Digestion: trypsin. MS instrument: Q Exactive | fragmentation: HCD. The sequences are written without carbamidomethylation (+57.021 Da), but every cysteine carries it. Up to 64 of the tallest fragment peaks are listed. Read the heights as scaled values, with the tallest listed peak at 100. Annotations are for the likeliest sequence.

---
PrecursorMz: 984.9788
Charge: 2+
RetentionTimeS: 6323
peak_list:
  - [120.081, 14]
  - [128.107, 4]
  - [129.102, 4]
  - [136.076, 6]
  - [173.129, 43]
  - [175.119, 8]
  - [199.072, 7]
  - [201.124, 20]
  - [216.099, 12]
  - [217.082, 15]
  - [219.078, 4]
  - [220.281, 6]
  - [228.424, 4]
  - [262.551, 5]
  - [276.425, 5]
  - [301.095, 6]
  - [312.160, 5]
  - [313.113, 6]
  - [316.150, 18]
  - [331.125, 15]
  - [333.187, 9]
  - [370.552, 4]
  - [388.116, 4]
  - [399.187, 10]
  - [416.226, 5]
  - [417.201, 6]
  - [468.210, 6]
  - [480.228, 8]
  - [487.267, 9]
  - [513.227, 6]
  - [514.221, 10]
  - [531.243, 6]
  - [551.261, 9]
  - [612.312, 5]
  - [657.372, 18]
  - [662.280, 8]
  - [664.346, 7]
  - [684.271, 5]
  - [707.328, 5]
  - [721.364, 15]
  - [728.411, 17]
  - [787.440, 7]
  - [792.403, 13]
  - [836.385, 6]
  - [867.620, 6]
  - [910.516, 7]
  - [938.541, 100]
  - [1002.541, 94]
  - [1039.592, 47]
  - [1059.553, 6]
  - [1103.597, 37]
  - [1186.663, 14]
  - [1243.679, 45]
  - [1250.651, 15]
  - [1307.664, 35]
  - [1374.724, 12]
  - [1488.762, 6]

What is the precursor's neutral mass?
1967.943 Da, calculated as (m/z − 1.00728) × 2.

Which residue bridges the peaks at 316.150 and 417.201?
Taking the difference yields 101.051, in agreement with threonine (T), residue mass 101.048.

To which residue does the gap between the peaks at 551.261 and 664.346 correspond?
Measured gap 113.085 versus residue mass 113.084: a match to leucine or isoleucine (L/I).

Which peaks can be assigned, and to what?
y1 +R = 175.119 | y3 +GT = 333.187 | y4 +M[Oxidation] = 480.228 | y5 +A = 551.261 | y6 +L = 664.346 | y7 +G = 721.364 | y8 +A = 792.403 | y10 +PL = 1002.541 | y11 +T = 1103.597 | y12 +F = 1250.651 | y13 +G = 1307.664 | b2 +SI = 201.124 | b3 +D = 316.150 | b4 +T = 417.201 | b5 +N = 531.243 | b6 +M = 662.280 | y4-CH4SO = 416.226 | y7-CH4SO = 657.372 | y8-CH4SO = 728.411 | y10-CH4SO = 938.541 | y11-CH4SO = 1039.592 | y12-CH4SO = 1186.663 | y13-CH4SO = 1243.679 | y14-CH4SO = 1374.724 | y15-CH4SO = 1488.762 | b4-H2O = 399.187 | b5-H2O = 513.227 | b5-NH3 = 514.221 | a2 = 173.129 | internal DT-H2O = 199.072 | internal TN = 216.099 | internal DT = 217.082 | internal AM[Oxidation] = 219.078 | internal DTN-H2O = 313.113 | internal DTN = 331.125 | imm. F = 120.081

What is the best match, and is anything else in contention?
SIDTNMGFTPLAGLAM[Oxidation]GTR
Probability correct: 0.99